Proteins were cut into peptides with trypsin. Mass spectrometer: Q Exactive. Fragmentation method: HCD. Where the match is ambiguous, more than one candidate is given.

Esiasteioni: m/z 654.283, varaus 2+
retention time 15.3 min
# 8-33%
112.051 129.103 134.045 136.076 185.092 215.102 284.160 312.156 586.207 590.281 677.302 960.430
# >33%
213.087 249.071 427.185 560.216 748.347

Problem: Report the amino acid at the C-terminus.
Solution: Aspartate [D].

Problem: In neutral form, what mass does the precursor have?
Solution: (m/z − 1.00728) × 2 = 1306.551 Da.

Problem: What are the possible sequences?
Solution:
- TDKSSASAPDVDD (0.99)

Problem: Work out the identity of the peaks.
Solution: 134.045 is y1 | 185.092 is internal PD-CO | 213.087 is internal PD | 215.102 is internal DV | 249.071 is y2 | 312.156 is internal PDV | 427.185 is internal PDVD | 560.216 is y5 | 590.281 is b6 | 677.302 is b7 | 748.347 is b8 | 960.430 is b10

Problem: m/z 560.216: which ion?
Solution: m/z 560.216 is y5: the last 5 residues (PDVDD), charge 1+.

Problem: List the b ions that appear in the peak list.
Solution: b6, b7, b8 and b10.

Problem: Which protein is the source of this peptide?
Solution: SERPINE1 mRNA-binding protein 1 (SERBP1, Q8NC51), residues 388 to 400.